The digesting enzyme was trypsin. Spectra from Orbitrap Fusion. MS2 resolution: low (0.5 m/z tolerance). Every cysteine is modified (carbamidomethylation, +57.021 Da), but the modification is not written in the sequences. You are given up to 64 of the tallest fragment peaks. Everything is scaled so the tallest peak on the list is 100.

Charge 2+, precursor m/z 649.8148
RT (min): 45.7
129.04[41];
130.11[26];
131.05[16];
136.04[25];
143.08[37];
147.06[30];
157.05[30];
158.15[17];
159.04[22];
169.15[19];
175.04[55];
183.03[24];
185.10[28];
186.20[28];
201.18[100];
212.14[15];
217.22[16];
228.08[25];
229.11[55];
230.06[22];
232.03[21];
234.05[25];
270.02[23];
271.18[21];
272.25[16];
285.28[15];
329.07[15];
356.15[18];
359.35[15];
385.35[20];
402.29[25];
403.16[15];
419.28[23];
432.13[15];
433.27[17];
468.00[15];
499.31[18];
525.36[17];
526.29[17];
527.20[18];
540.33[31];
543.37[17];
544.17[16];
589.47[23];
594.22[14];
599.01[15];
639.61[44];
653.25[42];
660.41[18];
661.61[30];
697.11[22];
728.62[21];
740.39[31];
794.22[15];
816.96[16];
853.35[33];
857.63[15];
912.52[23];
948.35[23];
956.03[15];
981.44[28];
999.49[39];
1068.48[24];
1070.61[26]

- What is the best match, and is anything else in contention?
  DLASGDTIYTSR (confident)

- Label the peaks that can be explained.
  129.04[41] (?);
130.11[26] (?);
131.05[16] (?);
136.04[25] (imm. Y);
143.08[37] (?);
147.06[30] (?);
157.05[30] (y1-18);
158.15[17] (?);
159.04[22] (?);
169.15[19] (?);
175.04[55] (y1);
183.03[24] (?);
185.10[28] (?);
186.20[28] (?);
201.18[100] (a2);
212.14[15] (?);
217.22[16] (?);
228.08[25] (?);
229.11[55] (b2);
230.06[22] (?);
232.03[21] (?);
234.05[25] (?);
270.02[23] (?);
271.18[21] (?);
272.25[16] (?);
285.28[15] (?);
329.07[15] (?);
356.15[18] (?);
359.35[15] (a4);
385.35[20] (?);
402.29[25] (?);
403.16[15] (?);
419.28[23] (?);
432.13[15] (?);
433.27[17] (?);
468.00[15] (?);
499.31[18] (?);
525.36[17] (?);
526.29[17] (y4);
527.20[18] (?);
540.33[31] (?);
543.37[17] (?);
544.17[16] (?);
589.47[23] (?);
594.22[14] (?);
599.01[15] (?);
639.61[44] (y5);
653.25[42] (?);
660.41[18] (b7);
661.61[30] (?);
697.11[22] (?);
728.62[21] (?);
740.39[31] (y6);
794.22[15] (?);
816.96[16] (?);
853.35[33] (?);
857.63[15] (?);
912.52[23] (y8);
948.35[23] (?);
956.03[15] (?);
981.44[28] (y9-18);
999.49[39] (y9);
1068.48[24] (?);
1070.61[26] (y10)

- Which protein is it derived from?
  Polyketide synthase (pks, Q3L885), residues 2468 to 2479.

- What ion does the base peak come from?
  The identity of the m/z 201.18 peak is a2: the first 2 residues (DL), charge 1+, minus CO.

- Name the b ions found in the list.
  b2 and b7.

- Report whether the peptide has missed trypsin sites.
  Count: 0.